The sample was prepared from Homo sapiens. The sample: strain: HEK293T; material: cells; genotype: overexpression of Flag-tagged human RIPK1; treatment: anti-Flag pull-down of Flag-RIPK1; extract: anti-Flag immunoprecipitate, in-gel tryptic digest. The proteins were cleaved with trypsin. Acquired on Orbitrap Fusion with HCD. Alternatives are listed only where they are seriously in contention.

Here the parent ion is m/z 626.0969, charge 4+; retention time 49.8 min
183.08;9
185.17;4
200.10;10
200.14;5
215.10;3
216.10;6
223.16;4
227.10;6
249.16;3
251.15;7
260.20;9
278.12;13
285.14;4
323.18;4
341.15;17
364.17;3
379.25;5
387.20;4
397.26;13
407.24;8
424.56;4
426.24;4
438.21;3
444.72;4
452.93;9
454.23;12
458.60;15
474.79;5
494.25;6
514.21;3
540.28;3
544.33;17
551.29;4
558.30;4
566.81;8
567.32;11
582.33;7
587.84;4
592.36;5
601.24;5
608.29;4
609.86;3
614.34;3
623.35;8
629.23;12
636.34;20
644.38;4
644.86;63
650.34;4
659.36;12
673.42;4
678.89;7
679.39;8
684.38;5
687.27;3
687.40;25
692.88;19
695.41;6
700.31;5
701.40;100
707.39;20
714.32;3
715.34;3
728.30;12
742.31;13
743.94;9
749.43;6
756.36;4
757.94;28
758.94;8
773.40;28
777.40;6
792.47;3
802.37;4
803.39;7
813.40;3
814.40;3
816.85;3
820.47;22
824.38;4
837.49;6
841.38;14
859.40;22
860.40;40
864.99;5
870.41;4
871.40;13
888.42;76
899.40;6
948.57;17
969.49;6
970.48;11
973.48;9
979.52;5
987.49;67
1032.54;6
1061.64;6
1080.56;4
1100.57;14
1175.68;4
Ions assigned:
mz,ion
215.10,internal VD
223.16,internal IH-CO
227.10,internal PE
251.15,internal IH
260.20,y2
285.14,internal FH
323.18,internal HK(cam)
341.15,internal PEN
379.25,y3-H2O
387.20,y6++
397.26,y3
407.24,b4
438.21,internal HK(cam)D
444.72,y7++
454.23,internal PENI
474.79,b8++
494.25,y8++
514.21,internal NDFH
544.33,y4
551.29,internal IHK(cam)D
567.32,internal PENIL
587.84,b10++
592.36,b5
636.34,b11-NH3++
644.86,b11++
659.36,y5
679.39,a6
692.88,b12-NH3++
701.40,b12++
707.39,b6
749.43,b13-NH3++
757.94,b13++
773.40,y6
777.40,y13++
792.47,a7
820.47,b7
864.99,b15++
870.41,y7-H2O
871.40,y7-NH3
888.42,y7
948.57,b8
969.49,y8-H2O
970.48,y8-NH3
979.52,b17++
987.49,y8
1100.57,y9
Putative peptide: GVIHK(cam)DLKPENILVDNDFHIK [0.70] or GVIH(cam)KDLKPENILVDNDFHIK [0.10] or (cam)-GVIHKDLKPENILVDNDFHIK [0.05]
Taxon: Homo sapiens | Observed mass: 2500.358 Da